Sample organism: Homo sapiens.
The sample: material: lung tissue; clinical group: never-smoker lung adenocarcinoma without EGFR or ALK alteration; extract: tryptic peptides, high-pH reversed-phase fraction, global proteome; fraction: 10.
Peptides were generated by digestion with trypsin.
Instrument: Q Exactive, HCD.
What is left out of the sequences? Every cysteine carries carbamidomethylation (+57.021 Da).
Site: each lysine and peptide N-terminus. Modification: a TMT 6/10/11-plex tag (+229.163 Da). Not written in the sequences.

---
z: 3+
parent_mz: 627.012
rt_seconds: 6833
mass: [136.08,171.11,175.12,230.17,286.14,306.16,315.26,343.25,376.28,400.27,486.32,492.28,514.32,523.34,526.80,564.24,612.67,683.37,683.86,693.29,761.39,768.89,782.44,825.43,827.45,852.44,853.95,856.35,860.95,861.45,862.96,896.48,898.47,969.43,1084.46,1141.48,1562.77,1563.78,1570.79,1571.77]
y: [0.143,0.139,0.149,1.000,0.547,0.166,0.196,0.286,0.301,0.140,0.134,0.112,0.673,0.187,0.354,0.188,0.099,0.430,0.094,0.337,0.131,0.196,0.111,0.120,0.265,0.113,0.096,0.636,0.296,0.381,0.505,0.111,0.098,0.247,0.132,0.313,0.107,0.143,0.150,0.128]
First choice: LGNPTDRNVCFK
Assignment confidence: 0.99
Mods: only the fixed ones; Formula: C76[13C]8H137N21[15N]2O23S; Protein: Vesicle-associated membrane protein-associated protein B/C (VAPB, O95292); Location: 32-43; Species: Homo sapiens; Observed mass: 1878.014 Da
Identified fragments: y1 +K (376.28), y2 +F (523.34), y3 +C (683.37), y4 +V (782.44), y5 +N (896.48), y6^2 +R (526.80), y11^2 (768.89), b1 +L (343.25), b2 +G (400.27), b3 +N (514.32), b6 +PTD (827.45), b7^2 +R (492.28), a1 (315.26), a3 (486.32), whole tag (230.17)